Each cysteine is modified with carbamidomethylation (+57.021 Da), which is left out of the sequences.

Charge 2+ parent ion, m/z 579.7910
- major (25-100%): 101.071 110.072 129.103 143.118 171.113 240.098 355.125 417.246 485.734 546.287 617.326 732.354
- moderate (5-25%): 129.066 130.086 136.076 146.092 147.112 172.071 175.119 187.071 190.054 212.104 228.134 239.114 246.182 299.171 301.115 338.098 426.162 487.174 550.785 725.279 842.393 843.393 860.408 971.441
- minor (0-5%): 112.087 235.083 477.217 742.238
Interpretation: AVQQDAEGNVK
Match confidence: secure
Mods: none | Monoisotopic mass: 1157.5677 Da | Explained intensity: 69% | Bonds covered: 8 of 10 | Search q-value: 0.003 | From protein: Lectin family integral membrane protein (NCU06242, Q7SBR5) | Residues: 20-30 | Protein's organism: Neurospora crassa | Neutral mass: 1157.567 Da | Peptide ends: one end was not made by the enzyme | Order not fixed by the main ion series: A1-V2, G8-N9
Marked peaks: y1 (147.112); y2 (246.182); y4 (417.246); y5 (546.287); y6 (617.326); y7 (732.354); y8 (860.408); b2 (171.113); b3 (299.171); y1-H2O (129.103); y1-NH3 (130.086); y8-H2O (842.393); y8-NH3 (843.393); y9-NH3 (971.441); y9-H2O++ (485.734); a2 (143.118); int(GN) (172.071); int(DA) (187.071); int(VQ) (228.134); int(EGN) (301.115); imm. Q (101.071)

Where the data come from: Source species: Neurospora crassa. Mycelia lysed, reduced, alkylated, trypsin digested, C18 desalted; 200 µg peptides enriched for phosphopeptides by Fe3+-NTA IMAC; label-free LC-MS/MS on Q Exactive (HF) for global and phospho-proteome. The sample: strain: FGSC 2489; genotype: wild type; medium: Vogel's salts, pre-grown on 2% sucrose; treatment: D-galacturonic acid + L-rhamnose; dose: 1 mM each; time: 2 minute. Proteolytic enzyme: trypsin.